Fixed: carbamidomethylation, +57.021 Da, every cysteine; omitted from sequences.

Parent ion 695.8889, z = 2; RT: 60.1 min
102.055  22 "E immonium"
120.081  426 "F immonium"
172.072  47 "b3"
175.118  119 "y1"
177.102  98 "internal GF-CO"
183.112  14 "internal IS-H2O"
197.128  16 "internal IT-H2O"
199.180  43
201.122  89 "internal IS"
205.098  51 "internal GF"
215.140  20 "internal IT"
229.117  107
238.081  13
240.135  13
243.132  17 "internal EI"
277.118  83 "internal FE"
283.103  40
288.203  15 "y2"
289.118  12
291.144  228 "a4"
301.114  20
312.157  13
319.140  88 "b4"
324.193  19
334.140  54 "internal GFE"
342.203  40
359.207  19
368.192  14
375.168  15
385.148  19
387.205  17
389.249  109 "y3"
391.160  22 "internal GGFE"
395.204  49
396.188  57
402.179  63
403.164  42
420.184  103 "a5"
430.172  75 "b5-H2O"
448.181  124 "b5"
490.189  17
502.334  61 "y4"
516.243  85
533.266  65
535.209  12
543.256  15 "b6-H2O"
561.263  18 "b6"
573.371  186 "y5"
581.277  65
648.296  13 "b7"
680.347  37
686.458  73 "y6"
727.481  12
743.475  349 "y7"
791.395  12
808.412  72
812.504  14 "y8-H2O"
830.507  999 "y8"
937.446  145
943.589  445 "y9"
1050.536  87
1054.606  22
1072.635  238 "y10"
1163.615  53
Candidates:
1. GGGFEISGIAITLR - 0.99
Modified residues: none; Chemical formula: C62H103N17O19; Calculated monoisotopic mass: 1389.7616 Da; Matched intensity: 77%; Measured neutral mass: 1389.763 Da

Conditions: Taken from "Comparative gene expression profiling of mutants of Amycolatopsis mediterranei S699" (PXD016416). Sample from Amycolatopsis mediterranei S699. The sample: material: cells. Digestion enzyme: trypsin. Instrument = Q Exactive.